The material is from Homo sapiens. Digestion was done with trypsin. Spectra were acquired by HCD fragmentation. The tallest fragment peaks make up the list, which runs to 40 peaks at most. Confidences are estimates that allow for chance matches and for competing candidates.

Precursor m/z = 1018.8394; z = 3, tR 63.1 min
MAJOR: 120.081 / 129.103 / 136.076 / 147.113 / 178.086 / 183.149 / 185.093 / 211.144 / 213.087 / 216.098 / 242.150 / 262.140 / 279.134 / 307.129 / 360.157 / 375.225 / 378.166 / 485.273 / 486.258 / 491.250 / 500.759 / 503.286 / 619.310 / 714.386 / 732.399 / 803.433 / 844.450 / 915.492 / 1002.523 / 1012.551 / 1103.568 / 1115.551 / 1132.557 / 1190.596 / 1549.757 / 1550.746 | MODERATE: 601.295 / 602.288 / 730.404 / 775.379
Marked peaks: 120.081 = imm(F) | 129.103 = y1-H2O+ | 136.076 = imm(Y) | 147.113 = y1+ | 183.149 = int(PL-CO) | 185.093 = int(PD-CO) | 211.144 = int(PL) | 213.087 = int(PD) | 216.098 = int(NT) | 242.150 = int(LQ) | 262.140 = y2+ | 279.134 = a2+ | 307.129 = b2+ | 360.157 = b3-H2O+ | 375.225 = y3+ | 378.166 = b3+ | 485.273 = y4-H2O+ | 486.258 = y4-NH3+ | 491.250 = b4+ | 503.286 = y4+ | 601.295 = b5-H2O+ | 602.288 = b5-NH3+ | 619.310 = b5+ | 714.386 = b6-H2O+ | 730.404 = y6+ | 732.399 = b6+ | 775.379 = y14++ | 803.433 = b7+ | 844.450 = y7+ | 915.492 = y8+ | 1002.523 = y9+ | 1103.568 = y10+ | 1115.551 = b10-NH3+ | 1132.557 = b10+ | 1190.596 = y11+ | 1549.757 = y14+
ID: [+42.0106]-TYALQLANTNPLYPDFSTSANNIQIDK
Confidence: high
Mods: acetylation on the N-terminus
Theoretical neutral mass: 3053.4982 Da
Mass error: -0.6 ppm
Backbone bonds with an ion: 18 of 26
Protein match: N-acetylgalactosamine kinase (GALK2, Q01415)
Species: Homo sapiens